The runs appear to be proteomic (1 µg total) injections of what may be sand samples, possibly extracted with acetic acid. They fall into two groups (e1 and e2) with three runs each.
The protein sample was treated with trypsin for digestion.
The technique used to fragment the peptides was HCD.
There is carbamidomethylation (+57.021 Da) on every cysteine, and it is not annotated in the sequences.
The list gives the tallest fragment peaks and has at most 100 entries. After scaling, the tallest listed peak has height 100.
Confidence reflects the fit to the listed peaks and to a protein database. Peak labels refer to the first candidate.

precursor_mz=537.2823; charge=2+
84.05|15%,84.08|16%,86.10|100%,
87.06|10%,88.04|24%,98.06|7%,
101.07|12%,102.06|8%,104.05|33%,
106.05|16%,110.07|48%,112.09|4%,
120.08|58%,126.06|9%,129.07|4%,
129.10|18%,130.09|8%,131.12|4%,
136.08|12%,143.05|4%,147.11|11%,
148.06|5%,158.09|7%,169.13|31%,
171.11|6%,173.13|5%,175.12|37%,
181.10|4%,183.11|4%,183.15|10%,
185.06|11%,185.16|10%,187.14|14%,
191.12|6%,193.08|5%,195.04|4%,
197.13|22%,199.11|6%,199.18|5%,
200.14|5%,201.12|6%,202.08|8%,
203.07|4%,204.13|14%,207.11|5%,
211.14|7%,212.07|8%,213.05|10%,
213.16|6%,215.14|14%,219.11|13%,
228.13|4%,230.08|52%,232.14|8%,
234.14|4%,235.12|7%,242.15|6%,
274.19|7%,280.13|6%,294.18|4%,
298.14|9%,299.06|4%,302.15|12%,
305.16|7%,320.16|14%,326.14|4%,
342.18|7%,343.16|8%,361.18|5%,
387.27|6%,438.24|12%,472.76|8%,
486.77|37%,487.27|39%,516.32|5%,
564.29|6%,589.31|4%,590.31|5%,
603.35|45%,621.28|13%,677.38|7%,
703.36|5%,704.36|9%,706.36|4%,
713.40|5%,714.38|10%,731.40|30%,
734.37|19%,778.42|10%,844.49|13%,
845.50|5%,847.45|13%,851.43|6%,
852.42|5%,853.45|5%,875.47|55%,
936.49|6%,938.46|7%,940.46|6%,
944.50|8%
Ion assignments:
* 175.12 = y1 +R
* 274.19 = y2 +V
* 387.27 = y3 +L
* 516.32 = y4 +E
* 603.35 = y5 +S
* 731.40 = y6 +Q
* 844.49 = y7 +L
* 230.08 = b2 +DN
* 343.16 = b3 +L
* 158.09 = y1-NH3
* 713.40 = y6-H2O
* 714.38 = y6-NH3
* 212.07 = b2-H2O
* 213.05 = b2-NH3
* 326.14 = b3-NH3
* 88.04 = a1
* 202.08 = a2
* 84.05 = imm(E-H2O)
* 86.10 = imm(L/I)
* 87.06 = imm(N)
* 101.07 = imm(Q)
* 102.06 = imm(E)
* 112.09 = imm(R-NH3)
Sequence: DNLQSELVR (prob. 0.99)
Molecular formula: C44H76N14O17; Theoretical neutral mass: 1072.5513 Da; Mass error: -1.2 ppm; Bonds covered: 7 of 8; Residues the ladder does not order: D1-N2